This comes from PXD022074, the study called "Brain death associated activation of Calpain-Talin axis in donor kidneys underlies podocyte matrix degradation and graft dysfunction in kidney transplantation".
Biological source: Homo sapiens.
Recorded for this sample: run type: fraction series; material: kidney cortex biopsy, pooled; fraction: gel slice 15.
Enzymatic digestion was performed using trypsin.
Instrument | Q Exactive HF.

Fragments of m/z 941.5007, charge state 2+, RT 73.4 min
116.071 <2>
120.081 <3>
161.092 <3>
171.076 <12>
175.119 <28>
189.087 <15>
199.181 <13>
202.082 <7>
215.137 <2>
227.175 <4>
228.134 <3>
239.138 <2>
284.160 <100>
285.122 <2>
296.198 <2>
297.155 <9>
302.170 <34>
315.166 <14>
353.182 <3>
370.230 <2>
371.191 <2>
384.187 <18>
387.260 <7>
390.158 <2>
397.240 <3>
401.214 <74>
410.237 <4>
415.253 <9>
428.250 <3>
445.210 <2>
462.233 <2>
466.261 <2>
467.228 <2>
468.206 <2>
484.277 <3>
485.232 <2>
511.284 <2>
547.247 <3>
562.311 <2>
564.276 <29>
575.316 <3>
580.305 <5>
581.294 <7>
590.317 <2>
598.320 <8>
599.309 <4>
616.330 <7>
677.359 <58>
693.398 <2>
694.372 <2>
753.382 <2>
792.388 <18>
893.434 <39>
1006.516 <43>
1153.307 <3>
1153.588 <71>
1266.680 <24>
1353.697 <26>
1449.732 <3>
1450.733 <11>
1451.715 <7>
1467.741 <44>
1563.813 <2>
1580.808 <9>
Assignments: 175.119: y1, 401.214: y3, 564.276: y4, 677.359: y5, 792.388: y6, 893.434: y7, 1006.516: y8, 1153.588: y9, 1266.680: y10, 1353.697: y11, 1467.741: y12, 189.087: b2, 302.170: b3, 415.253: b4, 616.330: b6, 384.187: y3-NH3, 547.247: y4-NH3, 1449.732: y12-H2O, 1450.733: y12-NH3, 1563.813: y13-NH3, 171.076: b2-H2O, 284.160: b3-H2O, 397.240: b4-H2O, 511.284: b5-H2O, 598.320: b6-H2O, 599.309: b6-NH3, 161.092: a2, 387.260: a4, 199.181: LI-CO internal, 202.082: NS internal, 215.137: TL internal, 227.175: LI internal, 228.134: IN internal, 297.155: INS-H2O internal, 315.166: INS internal, 428.250: LINS internal, 462.233: NSLF internal, 120.081: imm. F
Putative peptide: STLINSLFLTDLYPER - 99%
Mods: none
Theoretical neutral mass: 1880.9884 Da
Precursor error: -0.8 ppm
Intensity explained: 90%
Cleavages seen: 13 of 15
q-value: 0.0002
Measured neutral mass: 1880.987 Da
Residues the ladder does not order: S1-T2, P14-E15